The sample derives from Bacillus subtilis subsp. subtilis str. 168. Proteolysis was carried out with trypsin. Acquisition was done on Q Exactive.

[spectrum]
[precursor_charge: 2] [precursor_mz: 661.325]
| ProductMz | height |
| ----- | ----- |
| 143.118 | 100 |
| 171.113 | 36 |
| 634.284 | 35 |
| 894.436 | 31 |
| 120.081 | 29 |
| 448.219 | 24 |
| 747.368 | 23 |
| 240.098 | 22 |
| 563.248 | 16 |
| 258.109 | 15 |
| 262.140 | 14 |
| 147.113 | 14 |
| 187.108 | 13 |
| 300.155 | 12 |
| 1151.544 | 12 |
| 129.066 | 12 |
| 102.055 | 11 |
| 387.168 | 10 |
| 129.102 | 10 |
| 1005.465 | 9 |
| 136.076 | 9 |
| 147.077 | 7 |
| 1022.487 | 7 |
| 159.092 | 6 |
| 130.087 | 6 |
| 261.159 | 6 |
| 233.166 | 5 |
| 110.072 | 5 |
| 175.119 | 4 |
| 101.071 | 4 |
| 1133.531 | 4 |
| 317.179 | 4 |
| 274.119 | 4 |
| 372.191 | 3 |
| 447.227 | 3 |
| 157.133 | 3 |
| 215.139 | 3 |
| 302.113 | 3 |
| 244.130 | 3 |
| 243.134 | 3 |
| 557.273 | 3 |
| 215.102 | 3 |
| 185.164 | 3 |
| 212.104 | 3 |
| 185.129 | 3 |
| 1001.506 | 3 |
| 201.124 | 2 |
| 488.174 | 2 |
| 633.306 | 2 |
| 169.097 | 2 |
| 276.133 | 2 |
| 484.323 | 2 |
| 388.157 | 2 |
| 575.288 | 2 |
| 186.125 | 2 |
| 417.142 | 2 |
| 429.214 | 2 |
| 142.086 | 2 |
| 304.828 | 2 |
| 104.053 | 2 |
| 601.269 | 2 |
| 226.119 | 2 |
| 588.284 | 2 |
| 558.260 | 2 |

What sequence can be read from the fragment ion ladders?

The precursor m/z of 661.325 at charge 2+ translates to a neutral mass of 1320.635 Da.

The y ions, taken from the C-terminus, build up from water plus a proton (19.018):
y1 147.113: +128.095 = K
y2 262.140: +115.027 = perhaps D
y3 448.219: +186.079 = W
y4 563.248: +115.029 = D
y5 634.284: +71.036 = A
y6 747.368: +113.084 = L/I
y7 894.436: +147.068 = F
y8 1022.487: +128.051 = Q
y9 1151.544: +129.057 = E
From: last y ion; to: whole peptide (MH+); difference: 170.10 = maybe A + V, or G + L/I; order not shown

b series, read from the N-terminus, starting from a proton (1.007):
b2 171.113: +170.106 = maybe A + V, or G + L/I; order not shown
b3 300.155: +129.042 = E
b5 575.288: +275.133 = maybe F + Q, or K + M(+15.99); order not shown

What the steps support is [gap 170.106]EQFLADW[gap 115.027]K; they leave the rest open. I and L are not distinguished.

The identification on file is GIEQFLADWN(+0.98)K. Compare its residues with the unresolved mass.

Gap 170.106 -> GI (170.106)
Gap 115.027 -> N(+0.98) (115.027)
Its calculated mass is 1320.635 Da, and the precursor gives 1320.635.

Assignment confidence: secure, 98%
Fragment annotation:
101.071 imm(Q)
102.055 imm(E)
120.081 imm(F)
129.102 y1-H2O
130.087 y1-NH3
143.118 a2
147.113 y1
157.133 internal LA-CO
159.092 imm(W)
171.113 b2
185.129 internal LA
215.139 internal IE-CO
233.166 internal FL-CO
240.098 internal EQ-H2O
243.134 internal IE
244.130 y2-H2O
258.109 internal EQ
261.159 internal FL
262.140 y2
274.119 internal DW-CO
276.133 internal QF
300.155 b3
302.113 internal DW
417.142 internal DWN(+0.98)
447.227 internal FLAD
448.219 y3
488.174 internal ADWN(+0.98)
557.273 b5-H2O
558.260 b5-NH3
563.248 y4
575.288 b5
634.284 y5
747.368 y6
894.436 y7
1005.465 y8-NH3
1022.487 y8
1133.531 y9-H2O
1151.544 y9